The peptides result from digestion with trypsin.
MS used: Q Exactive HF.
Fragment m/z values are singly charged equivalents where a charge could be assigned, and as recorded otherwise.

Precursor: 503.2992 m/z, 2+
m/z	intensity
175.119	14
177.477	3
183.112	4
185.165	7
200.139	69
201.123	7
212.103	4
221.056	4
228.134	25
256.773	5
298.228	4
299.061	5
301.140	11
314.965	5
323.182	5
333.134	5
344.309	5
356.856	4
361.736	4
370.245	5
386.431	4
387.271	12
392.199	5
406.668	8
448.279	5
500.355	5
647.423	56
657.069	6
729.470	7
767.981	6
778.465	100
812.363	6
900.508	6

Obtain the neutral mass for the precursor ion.
Subtract 1.00728 from the m/z and multiply the result by 2: 1004.584 Da.

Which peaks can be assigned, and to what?
175.119	y1
387.271	y3
500.355	y4
647.423	y5
778.465	y6
228.134	b2
370.245	y3-NH3
200.139	a2
392.199	internal-LMF

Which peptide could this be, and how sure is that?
{"NLMFLVLR": 0.99}